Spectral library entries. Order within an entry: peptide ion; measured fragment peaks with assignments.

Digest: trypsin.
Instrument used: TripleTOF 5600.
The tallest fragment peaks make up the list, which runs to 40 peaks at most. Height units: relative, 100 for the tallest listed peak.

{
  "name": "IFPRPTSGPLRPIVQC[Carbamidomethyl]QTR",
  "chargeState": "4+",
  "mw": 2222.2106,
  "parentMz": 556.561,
  "peakList": [[110.071, 4.7], [112.086, 4.2, "imm R-NH3"], [120.081, 32.2, "imm F"], [136.077, 3.7], [175.121, 5.4, "y1"], [183.150, 4.4], [185.105, 6.3], [195.112, 3.5], [211.147, 6.0], [233.165, 42.1, "a2"], [237.137, 5.7], [254.162, 17.4, "int PR"], [261.161, 8.2, "b2"], [289.099, 5.4, "int QC[Carbamidomethyl]"], [310.208, 3.8], [350.217, 7.2], [482.305, 5.8], [564.257, 4.4, "y4"], [568.318, 4.2], [596.314, 8.6, "int PRPTSG"], [636.391, 3.5], [649.356, 3.8], [655.703, 3.2], [692.312, 7.9, "y5"], [692.374, 3.8], [700.399, 4.4], [709.399, 3.5], [743.395, 3.5], [778.455, 4.0], [791.394, 5.2, "y6"], [823.474, 4.1], [846.944, 4.1, "y15-NH3++"], [904.482, 5.0, "y7"], [917.527, 3.2], [945.520, 4.7], [1001.518, 26.5, "y8"], [1111.544, 6.3], [1709.914, 23.9, "y15"], [1963.070, 100.0, "y17"], [2110.144, 10.0, "y18"]]
}
ID confidence: confident

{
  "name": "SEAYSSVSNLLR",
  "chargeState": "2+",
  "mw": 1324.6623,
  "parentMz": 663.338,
  "peakList": [[110.072, 2.7], [136.077, 6.4, "imm Y"], [154.048, 1.8], [171.074, 2.0], [175.118, 3.9, "y1"], [189.086, 9.4, "a2"], [207.112, 3.3], [217.083, 28.6, "b2"], [235.105, 3.6], [270.105, 2.2, "b3-H2O"], [271.178, 1.7, "y2-NH3"], [288.119, 22.7, "b3"], [288.204, 4.5, "y2"], [315.163, 2.1], [322.142, 1.9, "int AYS"], [406.158, 2.0], [423.185, 7.2, "a4"], [429.229, 1.6], [451.187, 7.0, "b4"], [497.324, 2.5, "y4-H2O"], [515.331, 5.3, "y4"], [538.216, 3.2, "b5"], [555.304, 2.2, "y10++"], [602.363, 30.5, "y5"], [607.245, 1.8, "b6-H2O"], [654.339, 4.0, "precursor-H2O++"], [688.281, 1.8], [701.427, 18.3, "y6"], [706.298, 2.9, "b7-H2O"], [724.310, 2.0, "b7"], [748.367, 1.7], [788.466, 36.6, "y7"], [839.477, 2.6], [857.473, 3.9], [875.493, 100.0, "y8"], [960.590, 2.6], [1020.527, 3.8], [1038.558, 40.8, "y9"], [1091.589, 1.6, "y10-H2O"], [1109.598, 35.1, "y10"]]
}
ID confidence: confident

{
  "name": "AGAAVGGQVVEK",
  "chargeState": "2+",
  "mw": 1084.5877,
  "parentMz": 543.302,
  "peakList": [[101.070, 5.7, "a2"], [129.067, 12.1, "b2"], [129.102, 4.1, "y1-H2O"], [143.120, 4.3], [147.111, 4.0, "y1"], [155.080, 9.9], [186.087, 4.6, "int GQ"], [200.102, 19.3, "b3"], [236.991, 7.9], [243.108, 18.8, "int GGQ"], [243.146, 11.5, "a4"], [254.152, 6.7], [258.144, 8.2, "y2-H2O"], [271.138, 26.1, "b4"], [276.154, 7.0, "y2"], [297.155, 5.4], [299.172, 6.5, "int GAAV"], [314.184, 5.7], [325.189, 7.1], [342.175, 17.1, "int VGGQ"], [342.214, 13.3, "a5"], [370.209, 13.2, "b5"], [375.224, 12.3, "y3"], [396.223, 7.2], [399.232, 3.0, "y8-H2O++"], [413.211, 2.8], [413.251, 5.7], [424.221, 5.4], [427.226, 3.5, "b6"], [441.244, 7.8], [474.289, 5.8, "y4"], [525.270, 3.5], [570.288, 2.5], [659.370, 12.1, "y6"], [711.375, 2.4, "b9"], [716.393, 100.0, "y7"], [810.450, 2.7, "b10"], [815.462, 36.0, "y8"], [886.494, 13.8, "y9"], [939.483, 3.0, "b11"]]
}
ID confidence: confident